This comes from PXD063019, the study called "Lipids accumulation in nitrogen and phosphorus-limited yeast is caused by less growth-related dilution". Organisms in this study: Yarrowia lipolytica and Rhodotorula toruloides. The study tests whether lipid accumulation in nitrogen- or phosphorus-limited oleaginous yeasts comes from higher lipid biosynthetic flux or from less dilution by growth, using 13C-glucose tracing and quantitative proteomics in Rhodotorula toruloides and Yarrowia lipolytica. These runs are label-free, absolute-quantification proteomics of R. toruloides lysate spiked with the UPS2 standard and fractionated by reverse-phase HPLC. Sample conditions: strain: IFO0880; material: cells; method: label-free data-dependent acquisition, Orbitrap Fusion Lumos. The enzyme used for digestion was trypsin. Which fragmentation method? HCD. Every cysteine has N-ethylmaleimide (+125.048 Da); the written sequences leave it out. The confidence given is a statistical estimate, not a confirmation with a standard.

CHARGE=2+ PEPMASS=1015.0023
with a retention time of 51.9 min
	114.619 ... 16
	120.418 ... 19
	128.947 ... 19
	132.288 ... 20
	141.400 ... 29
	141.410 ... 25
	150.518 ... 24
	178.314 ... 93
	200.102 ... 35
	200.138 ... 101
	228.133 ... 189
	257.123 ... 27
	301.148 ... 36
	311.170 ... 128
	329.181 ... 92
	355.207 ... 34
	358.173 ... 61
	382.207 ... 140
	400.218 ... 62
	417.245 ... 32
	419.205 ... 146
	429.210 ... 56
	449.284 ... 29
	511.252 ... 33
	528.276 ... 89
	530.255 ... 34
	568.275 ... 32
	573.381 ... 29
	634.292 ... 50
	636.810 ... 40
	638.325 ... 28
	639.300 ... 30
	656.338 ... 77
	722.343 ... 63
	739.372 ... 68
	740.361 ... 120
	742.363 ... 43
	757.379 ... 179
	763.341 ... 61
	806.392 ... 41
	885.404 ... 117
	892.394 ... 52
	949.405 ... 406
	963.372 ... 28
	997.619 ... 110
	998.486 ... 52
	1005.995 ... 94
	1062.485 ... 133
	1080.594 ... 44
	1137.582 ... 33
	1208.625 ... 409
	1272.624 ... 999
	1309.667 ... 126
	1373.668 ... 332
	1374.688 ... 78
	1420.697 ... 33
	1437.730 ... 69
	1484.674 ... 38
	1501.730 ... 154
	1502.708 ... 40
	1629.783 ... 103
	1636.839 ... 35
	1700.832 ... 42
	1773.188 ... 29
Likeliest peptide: NLTAQQTPLLGEENTPM[+15.9949]R
Probability correct: 99%
Modifications: oxidation on M17
Precursor mass error: -2.2 ppm
Backbone bonds with an ion: 12 of 17
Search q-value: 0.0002
Neutral mass: 2027.990 Da
Order not shown by the fragments: N1-L2, P8-L9, N14-T15, P16-R18
Fragment assignments: 200.102 [internal AQ] | 200.138 [a2] | 228.133 [b2] | 257.123 [internal QQ] | 301.148 [internal TAQ] | 311.170 [b3-H2O] | 329.181 [b3] | 355.207 [y3-CH4SO] | 358.173 [internal QQT] | 382.207 [b4-H2O] | 400.218 [b4] | 419.205 [y3] | 429.210 [internal TAQQ] | 511.252 [b5-NH3] | 528.276 [b5] | 634.292 [y5] | 636.810 [y11^2] | 638.325 [b6-H2O] | 639.300 [b6-NH3] | 656.338 [b6] | 739.372 [b7-H2O] | 740.361 [b7-NH3] | 742.363 [y13-H2O^2] | 757.379 [b7] | 763.341 [y6] | 806.392 [y14-H2O^2] | 885.404 [y8-CH4SO] | 892.394 [y7] | 949.405 [y8] | 998.486 [y9-CH4SO] | 1005.995 [precursor-H2O^2] | 1062.485 [y9] | 1080.594 [b10] | 1208.625 [y11-CH4SO] | 1272.624 [y11] | 1309.667 [y12-CH4SO] | 1373.668 [y12] | 1437.730 [y13-CH4SO] | 1501.730 [y13] | 1629.783 [y14] | 1700.832 [y15]